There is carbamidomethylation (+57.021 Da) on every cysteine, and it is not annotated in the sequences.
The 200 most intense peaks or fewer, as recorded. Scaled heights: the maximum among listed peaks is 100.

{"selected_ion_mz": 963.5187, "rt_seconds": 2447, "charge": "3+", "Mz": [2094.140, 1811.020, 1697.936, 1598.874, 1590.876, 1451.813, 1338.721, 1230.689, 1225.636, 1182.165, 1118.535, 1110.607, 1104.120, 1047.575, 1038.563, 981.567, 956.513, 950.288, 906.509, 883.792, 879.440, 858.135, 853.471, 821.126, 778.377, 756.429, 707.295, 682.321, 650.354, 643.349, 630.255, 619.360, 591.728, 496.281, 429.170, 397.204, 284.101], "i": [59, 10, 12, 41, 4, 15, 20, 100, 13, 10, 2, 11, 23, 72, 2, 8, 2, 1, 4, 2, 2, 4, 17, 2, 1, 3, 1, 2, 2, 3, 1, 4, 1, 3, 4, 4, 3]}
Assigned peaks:
y5: 619.360
y7: 853.471
y8: 981.567
y9: 1110.607
y10: 1225.636
y11: 1338.721
y12: 1451.813
y13: 1598.874
y14: 1697.936
y15: 1811.020
y18: 2094.140
y18^2+: 1047.575
y19^2+: 1104.120
y21^2+: 1182.165
y22^2+: 1230.689
b4: 429.170
b7: 682.321
y18-H2O^2+: 1038.563
b8-NH3: 778.377
internal PADLV: 496.281
internal PADLVF: 643.349
Top candidate: GNEQPGVIPADLVFIIDEKPHPVFTR
Posterior probability: 99%
Modified residues: none
Molecular formula: C133H206N34O38
Error: +3.8 ppm
Matched intensity: 92%
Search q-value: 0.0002
Order not shown by the fragments: G1-Q4, G6-V7, P9-D11, P20-H21, P22-R26

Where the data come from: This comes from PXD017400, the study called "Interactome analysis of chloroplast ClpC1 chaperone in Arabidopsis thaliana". This sample is of Arabidopsis thaliana origin. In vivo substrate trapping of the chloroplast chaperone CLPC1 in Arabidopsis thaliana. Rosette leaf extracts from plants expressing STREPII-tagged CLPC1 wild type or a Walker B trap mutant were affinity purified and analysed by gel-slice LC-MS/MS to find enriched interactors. Experimental condition: material: rosette leaf, StrepTactin affinity eluate. Peptides were generated by digestion with trypsin. Mass spectrometer used: Q Exactive.